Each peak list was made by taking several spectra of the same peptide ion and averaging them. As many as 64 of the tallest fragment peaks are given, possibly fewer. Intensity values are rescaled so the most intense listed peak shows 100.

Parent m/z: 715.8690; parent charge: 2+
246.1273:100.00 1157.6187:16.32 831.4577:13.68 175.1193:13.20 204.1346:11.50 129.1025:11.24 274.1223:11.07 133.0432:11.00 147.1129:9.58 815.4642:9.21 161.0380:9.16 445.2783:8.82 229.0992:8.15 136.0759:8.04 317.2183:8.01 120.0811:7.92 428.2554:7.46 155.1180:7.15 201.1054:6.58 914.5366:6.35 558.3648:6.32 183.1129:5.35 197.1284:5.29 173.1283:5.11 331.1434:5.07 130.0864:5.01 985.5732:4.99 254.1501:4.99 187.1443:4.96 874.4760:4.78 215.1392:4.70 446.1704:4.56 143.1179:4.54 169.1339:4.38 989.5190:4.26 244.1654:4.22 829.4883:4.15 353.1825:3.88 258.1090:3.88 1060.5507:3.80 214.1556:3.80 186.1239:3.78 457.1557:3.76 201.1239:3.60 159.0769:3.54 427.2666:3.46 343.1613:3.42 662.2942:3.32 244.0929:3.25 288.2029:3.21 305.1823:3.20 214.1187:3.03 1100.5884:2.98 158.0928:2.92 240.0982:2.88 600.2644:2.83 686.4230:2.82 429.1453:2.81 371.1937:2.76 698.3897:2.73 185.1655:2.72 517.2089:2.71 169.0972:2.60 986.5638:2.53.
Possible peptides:
#1 C[Carbamidomethyl]IGN[Deamidated]AVEQIQLGK (99%)
Modifications: carbamidomethylation on C1 and deamidation on N4
Elemental formula: C60H103N17O21S
Calculated mass: 1429.7235 Da
Bond coverage: 11 of 12
Protein match: 3-oxoacyl-[acyl-carrier-protein] synthase 1 (fabB, P0A953)
Location: 169-181
Explained peaks: 129.1025 is y1-18; 130.0864 is y1-17; 133.0432 is a1; 147.1129 is y1; 186.1239 is y2-18; 204.1346 is y2; 240.0982 is int(EQ-18); 244.0929 is int(GN[Deamidated]A); 246.1273 is a2; 258.1090 is int(EQ); 274.1223 is b2; 317.2183 is y3; 331.1434 is b3; 343.1613 is int(GN[Deamidated]AV); 353.1825 is int(EQI-18); 371.1937 is int(EQI); 427.2666 is y4-18; 428.2554 is y4-17; 429.1453 is b4-17; 445.2783 is y4; 446.1704 is b4; 517.2089 is b5; 558.3648 is y5; 686.4230 is y6; 815.4642 is y7; 914.5366 is y8; 985.5732 is y9; 986.5638 is y9 13C; 1100.5884 is y10; 1157.6187 is y11

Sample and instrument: Biological source: Escherichia coli. Acquired with HCD fragmentation.